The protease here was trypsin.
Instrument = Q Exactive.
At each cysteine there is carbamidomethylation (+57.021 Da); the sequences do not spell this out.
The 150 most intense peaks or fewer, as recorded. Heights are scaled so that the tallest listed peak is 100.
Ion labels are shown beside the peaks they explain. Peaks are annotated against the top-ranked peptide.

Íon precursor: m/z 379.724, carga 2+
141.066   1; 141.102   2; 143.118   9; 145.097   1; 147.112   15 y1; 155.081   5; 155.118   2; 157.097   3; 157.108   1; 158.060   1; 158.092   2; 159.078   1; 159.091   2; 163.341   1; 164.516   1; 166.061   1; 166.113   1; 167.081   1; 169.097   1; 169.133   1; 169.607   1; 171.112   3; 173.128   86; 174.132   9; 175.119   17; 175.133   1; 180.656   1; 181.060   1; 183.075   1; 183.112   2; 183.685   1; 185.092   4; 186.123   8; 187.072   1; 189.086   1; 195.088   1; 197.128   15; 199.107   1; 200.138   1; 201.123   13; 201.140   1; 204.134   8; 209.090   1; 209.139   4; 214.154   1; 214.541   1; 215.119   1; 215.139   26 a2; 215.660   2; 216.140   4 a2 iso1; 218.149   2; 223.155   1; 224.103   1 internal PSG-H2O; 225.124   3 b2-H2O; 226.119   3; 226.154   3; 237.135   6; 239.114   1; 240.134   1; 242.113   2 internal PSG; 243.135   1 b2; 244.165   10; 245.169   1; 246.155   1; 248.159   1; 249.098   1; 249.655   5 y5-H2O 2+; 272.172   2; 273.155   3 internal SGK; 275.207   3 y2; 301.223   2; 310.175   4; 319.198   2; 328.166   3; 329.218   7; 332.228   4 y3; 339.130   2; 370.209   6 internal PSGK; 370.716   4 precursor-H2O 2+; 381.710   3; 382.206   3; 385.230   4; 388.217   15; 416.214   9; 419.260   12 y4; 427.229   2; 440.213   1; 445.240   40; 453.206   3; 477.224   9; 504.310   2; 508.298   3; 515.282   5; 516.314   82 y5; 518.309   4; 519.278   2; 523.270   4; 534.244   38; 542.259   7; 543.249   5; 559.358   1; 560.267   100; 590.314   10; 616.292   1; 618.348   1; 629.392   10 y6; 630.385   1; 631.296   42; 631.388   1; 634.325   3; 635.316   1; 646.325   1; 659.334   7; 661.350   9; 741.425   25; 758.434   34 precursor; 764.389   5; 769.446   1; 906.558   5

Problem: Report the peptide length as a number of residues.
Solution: 7 amino acid residues.

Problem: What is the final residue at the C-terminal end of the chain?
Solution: That is lysine (K).

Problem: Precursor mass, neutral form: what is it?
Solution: That works out to 757.433 Da: (m/z − 1.00728) × 2.

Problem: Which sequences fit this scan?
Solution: ELPSGKK, almost certain, 99%

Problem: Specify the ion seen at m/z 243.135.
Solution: That peak, m/z 243.135, is b2: the first 2 residues (EL), charge 1+.